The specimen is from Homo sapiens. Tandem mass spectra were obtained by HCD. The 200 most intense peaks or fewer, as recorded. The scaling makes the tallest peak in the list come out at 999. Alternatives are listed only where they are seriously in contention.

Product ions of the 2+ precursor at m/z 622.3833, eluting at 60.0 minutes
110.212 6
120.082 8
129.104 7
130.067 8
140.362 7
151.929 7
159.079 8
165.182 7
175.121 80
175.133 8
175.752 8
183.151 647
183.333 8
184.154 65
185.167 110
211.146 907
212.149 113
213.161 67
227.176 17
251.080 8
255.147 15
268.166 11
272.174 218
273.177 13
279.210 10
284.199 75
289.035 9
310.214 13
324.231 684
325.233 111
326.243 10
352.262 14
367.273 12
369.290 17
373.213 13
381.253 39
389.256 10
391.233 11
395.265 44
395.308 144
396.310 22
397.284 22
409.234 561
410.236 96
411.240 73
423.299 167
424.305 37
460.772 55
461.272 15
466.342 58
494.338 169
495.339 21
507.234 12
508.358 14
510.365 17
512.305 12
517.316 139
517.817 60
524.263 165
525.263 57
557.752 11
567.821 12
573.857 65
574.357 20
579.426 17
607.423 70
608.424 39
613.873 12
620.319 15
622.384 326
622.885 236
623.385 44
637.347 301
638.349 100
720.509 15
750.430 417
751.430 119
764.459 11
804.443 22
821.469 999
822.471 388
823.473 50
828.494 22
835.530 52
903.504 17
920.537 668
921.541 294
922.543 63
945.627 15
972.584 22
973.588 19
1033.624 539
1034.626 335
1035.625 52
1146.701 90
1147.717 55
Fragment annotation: 175.121 y1 +R, 272.174 y2 +P, 409.234 y3 +H, 524.263 y4 +D, 637.347 y5 +L, 750.430 y6 +L, 821.469 y7 +A, 920.537 y8 +V, 460.772 y8^2, 1033.624 y9 +L, 517.316 y9^2, 1146.701 y10 +L, 573.857 y10^2, 211.146 b2 +PL, 324.231 b3 +L, 423.299 b4 +V, 494.338 b5 +A, 607.423 b6 +L, 720.509 b7 +L, 835.530 b8 +D, 255.147 y2-NH3, 507.234 y4-NH3, 620.319 y5-NH3, 804.443 y7-NH3, 903.504 y8-NH3, 183.151 a2, 466.342 a5, 579.426 a6, 613.873 p-NH3^2, 622.384 p^2, 185.167 internal-LV-CO, 213.161 internal-LV, 227.176 internal-LL, 284.199 internal-LVA, 326.243 internal-LLV, 397.284 internal-LLVA, 184.154 a2+i, 212.149 b2+i, 273.177 y2+i, 325.233 b3+i, 410.236 y3+i, 424.305 b4+i, 461.272 y8^2+i, 495.339 b5+i, 517.817 y9^2+i, 525.263 y4+i, 574.357 y10^2+i, 608.424 b6+i, 622.885 p^2+i, 623.385 p^2+2i, 638.349 y5+i, 751.430 y6+i, 822.471 y7+i, 823.473 y7+2i, 921.541 y8+i, 922.543 y8+2i, 1034.626 y9+i, 1035.625 y9+2i
Best candidate: PLLVALLDHPR
Chance of being right: 0.99
Could also be: none in contention
Calculated mass: 1242.7448 Da
Protein: Splicing regulator ARVCF (ARVCF, O00192)
Position in protein: 403-413
Measured neutral mass: 1242.752 Da
Order not fixed by the main ion series: none